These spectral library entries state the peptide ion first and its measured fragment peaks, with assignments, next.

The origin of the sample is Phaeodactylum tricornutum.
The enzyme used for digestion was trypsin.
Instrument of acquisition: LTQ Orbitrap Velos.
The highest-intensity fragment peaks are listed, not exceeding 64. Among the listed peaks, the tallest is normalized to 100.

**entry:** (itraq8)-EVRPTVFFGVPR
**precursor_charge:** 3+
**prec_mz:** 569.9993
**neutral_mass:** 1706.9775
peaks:
112.087  10 imm(R-NH3)
136.075  10
140.082  7
143.100  7
158.093  6 y1-NH3
163.111  6
175.119  31 y1
201.184  10
219.193  6
239.150  11
255.145  57 y2-NH3
272.172  18 y2
305.209  8
331.219  8
345.213  44 b3++
418.293  8
428.261  20 y4
434.252  71 b1
451.314  13
479.806  6
481.781  8
493.798  10 b6++
508.333  7
515.338  5
533.322  10 b2
555.322  16
555.992  14
563.995  6 p-H2O+++
564.329  11 p-NH3+++
567.334  23 b7++
575.329  23 y5
579.827  7 y10-NH3++
595.371  8
637.871  100 y11++
640.865  13 b8++
652.392  11
668.877  7
669.378  70 b9++
672.393  21 b3-NH3
689.882  5
702.388  32
702.893  35
704.910  10
718.912  29 b10++
722.397  32 y6
745.399  13
772.439  6
773.438  10
774.440  11
775.429  8
780.427  12
780.935  15
781.439  36
782.443  53
785.467  7
821.465  12 y7
848.505  6
852.454  9
870.498  6 b5-NH3
922.484  6
986.602  5
1003.548  6
1019.566  65 y9
1337.744  15 b9
Match probability: 99%